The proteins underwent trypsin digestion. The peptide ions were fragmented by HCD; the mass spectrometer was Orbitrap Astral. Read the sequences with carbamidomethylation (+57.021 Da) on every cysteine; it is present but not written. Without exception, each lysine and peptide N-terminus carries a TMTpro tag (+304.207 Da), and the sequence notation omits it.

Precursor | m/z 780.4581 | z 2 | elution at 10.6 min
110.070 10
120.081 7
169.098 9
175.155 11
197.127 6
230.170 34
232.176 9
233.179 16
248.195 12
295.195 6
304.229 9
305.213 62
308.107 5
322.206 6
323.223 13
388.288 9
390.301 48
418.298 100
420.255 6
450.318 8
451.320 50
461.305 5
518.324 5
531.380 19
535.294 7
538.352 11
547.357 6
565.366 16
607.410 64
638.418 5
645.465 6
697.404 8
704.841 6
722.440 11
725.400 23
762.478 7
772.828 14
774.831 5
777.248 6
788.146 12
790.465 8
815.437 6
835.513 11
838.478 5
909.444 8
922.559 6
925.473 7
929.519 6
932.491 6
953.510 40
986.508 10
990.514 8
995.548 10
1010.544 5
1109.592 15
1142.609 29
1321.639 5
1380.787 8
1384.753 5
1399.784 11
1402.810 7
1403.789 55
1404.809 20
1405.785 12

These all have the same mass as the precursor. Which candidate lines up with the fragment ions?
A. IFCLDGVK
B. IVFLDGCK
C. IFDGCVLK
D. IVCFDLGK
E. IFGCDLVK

A fits best. Matched b and y ions stand at 13 for A, 4 for B, 6 for C, 4 for D and 7 for E.

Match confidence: 99%
Fragment ions:
mz,ion
120.081,F immonium
305.213,cleaved tag
308.107,internal FC
390.301,a1
418.298,b1
451.320,y1
547.357,b2-H2O
565.366,b2
607.410,y3
697.404,a3
722.440,y4
725.400,b3
835.513,y5
838.478,b4
953.510,b5
995.548,y6
1010.544,b6
1109.592,b7
1142.609,y7